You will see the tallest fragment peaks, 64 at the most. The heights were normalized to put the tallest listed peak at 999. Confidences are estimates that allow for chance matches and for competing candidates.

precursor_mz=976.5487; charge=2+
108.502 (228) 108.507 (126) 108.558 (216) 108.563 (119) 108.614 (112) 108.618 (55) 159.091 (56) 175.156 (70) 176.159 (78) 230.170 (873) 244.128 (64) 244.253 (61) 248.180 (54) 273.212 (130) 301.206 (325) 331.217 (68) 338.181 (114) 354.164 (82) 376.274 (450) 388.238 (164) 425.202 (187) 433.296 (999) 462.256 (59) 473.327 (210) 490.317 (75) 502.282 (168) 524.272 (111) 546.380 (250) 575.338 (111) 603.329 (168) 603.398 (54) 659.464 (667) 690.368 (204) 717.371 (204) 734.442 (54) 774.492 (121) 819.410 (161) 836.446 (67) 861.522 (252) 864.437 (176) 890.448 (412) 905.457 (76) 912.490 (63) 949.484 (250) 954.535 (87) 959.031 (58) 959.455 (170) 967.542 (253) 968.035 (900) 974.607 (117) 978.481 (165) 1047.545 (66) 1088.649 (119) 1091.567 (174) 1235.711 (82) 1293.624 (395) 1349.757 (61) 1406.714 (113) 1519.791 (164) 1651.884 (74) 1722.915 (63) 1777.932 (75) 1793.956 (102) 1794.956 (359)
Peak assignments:
m/z 376.27: y1
m/z 433.30: y2
m/z 546.38: y3
m/z 659.46: y4
m/z 774.49: y5
m/z 861.52: y6
m/z 974.61: y7
m/z 1088.65: y8
m/z 1235.71: y9
m/z 1349.76: y10
m/z 1651.88: y13
m/z 301.21: b1
m/z 388.24: b2
m/z 502.28: b3
m/z 603.33: b4
m/z 717.37: b5
m/z 864.44: b6
m/z 978.48: b7
m/z 1091.57: b8
m/z 1293.62: b10
m/z 1406.71: b11
m/z 1519.79: b12
m/z 273.21: a1
m/z 575.34: a4
m/z 836.45: a6
m/z 967.54: precursor-18^2
m/z 968.04: precursor-17^2
m/z 230.17: cleaved tag
Shortlist: {"(tmt)-ASNTNFNLSDLIGK(tmt)": 0.99}
Mods: a TMT 6/10/11-plex tag on the N-terminus and a TMT 6/10/11-plex tag on K14
Theoretical neutral mass: 1951.0780 Da
Precursor error: +2.5 ppm
Cleavages seen: 13 of 13
Measured neutral mass: 1951.083 Da
Order taken from the database: none

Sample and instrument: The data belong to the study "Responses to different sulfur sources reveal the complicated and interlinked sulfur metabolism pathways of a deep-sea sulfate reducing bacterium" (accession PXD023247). Derived from Oceanidesulfovibrio marinus. Conditions of this sample: run type: fraction series; strain: CS1; material: cells. Protease used: trypsin. MS/MS on Q Exactive Plus, fragmentation by HCD.